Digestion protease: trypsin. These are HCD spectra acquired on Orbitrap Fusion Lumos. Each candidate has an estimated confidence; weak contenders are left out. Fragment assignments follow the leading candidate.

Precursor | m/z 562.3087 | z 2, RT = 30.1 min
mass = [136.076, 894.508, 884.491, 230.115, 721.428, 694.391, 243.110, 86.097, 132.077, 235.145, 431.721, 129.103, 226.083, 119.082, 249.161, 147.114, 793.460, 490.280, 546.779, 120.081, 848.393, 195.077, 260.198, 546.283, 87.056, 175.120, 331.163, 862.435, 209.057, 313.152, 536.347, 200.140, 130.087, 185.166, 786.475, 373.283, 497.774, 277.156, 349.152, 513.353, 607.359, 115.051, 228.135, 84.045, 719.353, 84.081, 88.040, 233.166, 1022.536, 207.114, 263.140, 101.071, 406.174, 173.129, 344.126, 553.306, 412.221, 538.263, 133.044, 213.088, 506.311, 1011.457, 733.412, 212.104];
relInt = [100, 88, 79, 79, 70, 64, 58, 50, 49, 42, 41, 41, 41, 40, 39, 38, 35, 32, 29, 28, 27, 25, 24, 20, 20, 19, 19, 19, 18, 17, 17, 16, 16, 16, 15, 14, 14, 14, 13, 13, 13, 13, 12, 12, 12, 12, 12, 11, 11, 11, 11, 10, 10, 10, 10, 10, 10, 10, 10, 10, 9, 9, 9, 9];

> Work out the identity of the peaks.
175.120 y1+ +R
506.311 y4+ +FLA
607.359 y5+ +T
694.391 y6+ +S
793.460 y7+ +V
894.508 y8+ +T
230.115 b2+ +TQ
331.163 b3+ +T
212.104 b2-H2O+
213.088 b2-NH3+
313.152 b3-H2O+
412.221 b4-H2O+
553.306 parent-H2O++
84.045 imm. Q-NH3
86.097 imm. L/I
101.071 imm. Q
120.081 imm. F

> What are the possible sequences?
* TQTVSTFLAR: confident
Another precursor seems to contribute: IYENDPFAR, 2+, precursor 562.77. Ions: b2+ 277.156, y4+ 490.280, y6+ 719.353, y7+ 848.393, y8+ 1011.457